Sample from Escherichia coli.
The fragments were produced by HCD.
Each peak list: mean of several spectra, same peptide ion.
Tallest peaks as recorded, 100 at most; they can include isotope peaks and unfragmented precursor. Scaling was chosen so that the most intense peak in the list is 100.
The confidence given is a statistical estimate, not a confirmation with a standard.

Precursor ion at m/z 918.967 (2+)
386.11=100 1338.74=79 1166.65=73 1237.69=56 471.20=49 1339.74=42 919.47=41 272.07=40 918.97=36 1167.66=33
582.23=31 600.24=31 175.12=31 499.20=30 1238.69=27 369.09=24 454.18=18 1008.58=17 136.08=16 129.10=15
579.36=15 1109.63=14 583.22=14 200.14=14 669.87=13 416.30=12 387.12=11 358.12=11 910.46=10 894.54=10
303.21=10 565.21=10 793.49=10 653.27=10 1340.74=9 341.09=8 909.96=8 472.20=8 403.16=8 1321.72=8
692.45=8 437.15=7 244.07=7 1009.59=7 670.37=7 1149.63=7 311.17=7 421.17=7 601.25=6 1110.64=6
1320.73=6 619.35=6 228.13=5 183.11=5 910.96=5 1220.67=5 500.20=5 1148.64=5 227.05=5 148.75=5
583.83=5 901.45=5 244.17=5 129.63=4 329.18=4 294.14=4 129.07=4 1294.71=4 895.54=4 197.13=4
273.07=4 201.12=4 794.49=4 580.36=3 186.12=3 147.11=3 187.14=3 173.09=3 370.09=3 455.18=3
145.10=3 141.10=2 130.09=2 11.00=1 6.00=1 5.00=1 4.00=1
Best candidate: C(+39.99)QNITAGTNTTLYLKR
Confidence: confident, 99%
PTMs: cyclised carbamidomethylation on C1
Theoretical neutral mass: 1835.9200 Da
Explained intensity: 89%
Bonds covered: 14 of 15
Residues the ladder does not order: C1-Q2
What each peak is:
129.07: internal-AG
136.08: imm Y
145.10: internal-TA-CO
173.09: internal-TA
175.12: y1
200.14: internal-NI-CO
228.13: internal-NI
244.07: a2
272.07: b2
273.07: b2 13C
303.21: y2
311.17: internal-NIT-H2O
329.18: internal-NIT
358.12: a3
369.09: b3-NH3
370.09: b3-NH3 13C
386.11: b3
387.12: b3 13C
416.30: y3
471.20: a4
472.20: a4 13C
499.20: b4
500.20: b4 13C
579.36: y4
580.36: y4 13C
582.23: b5-H2O
583.22: b5-NH3
583.83: y10(2+)
600.24: b5
601.25: b5 13C
619.35: y11(2+)
653.27: b6-H2O
669.87: y12(2+)
670.37: y12(2+) 13C
692.45: y5
793.49: y6
794.49: y6 13C
894.54: y7
895.54: y7 13C
909.96: parent-H2O(2+)
910.46: parent-NH3(2+)
910.96: parent-NH3(2+) 13C
918.97: parent(2+)
919.47: parent(2+) 13C
1008.58: y8
1009.59: y8 13C
1109.63: y9
1110.64: y9 13C
1148.64: y10-H2O
1149.63: y10-NH3
1166.65: y10
1167.66: y10 13C
1220.67: y11-NH3
1237.69: y11
1238.69: y11 13C
1320.73: y12-H2O
1321.72: y12-NH3
1338.74: y12
1339.74: y12 13C
1340.74: y12 13C2